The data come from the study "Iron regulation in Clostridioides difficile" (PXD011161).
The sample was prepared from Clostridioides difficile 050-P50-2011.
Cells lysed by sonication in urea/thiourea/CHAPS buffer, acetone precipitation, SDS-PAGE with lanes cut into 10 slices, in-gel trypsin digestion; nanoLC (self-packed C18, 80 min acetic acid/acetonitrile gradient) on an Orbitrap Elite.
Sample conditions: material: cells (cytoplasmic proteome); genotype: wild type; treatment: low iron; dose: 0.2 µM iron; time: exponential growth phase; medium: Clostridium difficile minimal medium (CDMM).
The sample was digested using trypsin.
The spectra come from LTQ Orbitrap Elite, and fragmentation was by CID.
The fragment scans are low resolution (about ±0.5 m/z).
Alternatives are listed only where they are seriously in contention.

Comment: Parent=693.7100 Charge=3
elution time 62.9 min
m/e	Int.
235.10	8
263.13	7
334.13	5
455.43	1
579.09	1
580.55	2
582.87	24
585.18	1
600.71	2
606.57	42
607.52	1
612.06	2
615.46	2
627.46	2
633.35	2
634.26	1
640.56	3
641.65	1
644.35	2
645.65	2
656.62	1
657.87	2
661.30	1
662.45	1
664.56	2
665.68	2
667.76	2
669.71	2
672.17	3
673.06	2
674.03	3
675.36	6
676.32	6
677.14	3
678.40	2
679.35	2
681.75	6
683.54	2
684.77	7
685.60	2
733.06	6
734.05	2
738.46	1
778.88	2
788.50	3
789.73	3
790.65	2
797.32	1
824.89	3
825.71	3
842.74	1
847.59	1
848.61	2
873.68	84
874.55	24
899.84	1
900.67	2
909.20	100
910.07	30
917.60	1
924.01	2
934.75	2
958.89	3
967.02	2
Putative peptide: YVAPAIGQLTFDATDKQIK
Certainty: 99%
Not ruled out: none found
Modifications: none
Elemental formula: C95H151N23O29
Theoretical neutral mass: 2078.1048 Da
Precursor mass error: +1.6 ppm
Bonds covered: 6 of 18
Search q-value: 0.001
Stretches of unproven order: Y1-V2, A5-I6, L9-K19
Peak labels:
- 640.56: y11++
- 733.06: y13++
- 824.89: y15++
- 873.68: y16++
- 582.87: y16+++
- 909.20: y17++
- 606.57: y17+++
- 263.13: b2
- 334.13: b3
- 615.46: b6
- 672.17: b7
- 235.10: a2